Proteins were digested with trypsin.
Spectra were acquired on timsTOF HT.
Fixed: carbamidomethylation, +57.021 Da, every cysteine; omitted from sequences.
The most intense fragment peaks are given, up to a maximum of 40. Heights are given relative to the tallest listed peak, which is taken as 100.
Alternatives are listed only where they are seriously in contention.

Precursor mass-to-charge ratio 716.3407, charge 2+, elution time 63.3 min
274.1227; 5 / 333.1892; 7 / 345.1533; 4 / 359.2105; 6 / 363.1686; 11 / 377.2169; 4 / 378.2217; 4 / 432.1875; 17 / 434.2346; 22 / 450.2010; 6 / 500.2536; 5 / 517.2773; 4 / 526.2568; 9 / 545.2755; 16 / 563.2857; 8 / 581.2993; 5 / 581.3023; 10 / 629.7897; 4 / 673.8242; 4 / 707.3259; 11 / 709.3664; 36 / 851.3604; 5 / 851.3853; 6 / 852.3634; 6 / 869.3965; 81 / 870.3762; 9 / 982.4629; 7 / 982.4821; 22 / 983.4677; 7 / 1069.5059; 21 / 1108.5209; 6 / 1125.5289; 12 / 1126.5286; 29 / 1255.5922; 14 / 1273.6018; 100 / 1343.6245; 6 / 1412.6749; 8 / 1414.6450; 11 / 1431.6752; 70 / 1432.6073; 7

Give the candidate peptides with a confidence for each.
- SAFGSICQFTASR - almost certain, 99%

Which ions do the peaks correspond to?
IC internal	274.1227
y3	333.1892
b4-H2O	345.1533
b4	363.1686
b5-H2O	432.1875
y4	434.2346
b5	450.2010
y9-H2O^2	526.2568
b6-H2O	545.2755
b6	563.2857
y5	581.3023
prec-H2O^2	707.3259
y6	709.3664
b8	851.3604
y7-H2O	851.3853
y7-NH3	852.3634
y7	869.3965
y8	982.4821
y9	1069.5059
y10-H2O	1108.5209
y10	1126.5286
y11-H2O	1255.5922
y11	1273.6018
prec	1431.6752

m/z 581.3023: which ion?
The ion y5 accounts for m/z 581.3023: the last 5 residues (FTASR), charge 1+.

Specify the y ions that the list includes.
y3, y4, y5, y6, y7, y8, y9, y10 and y11.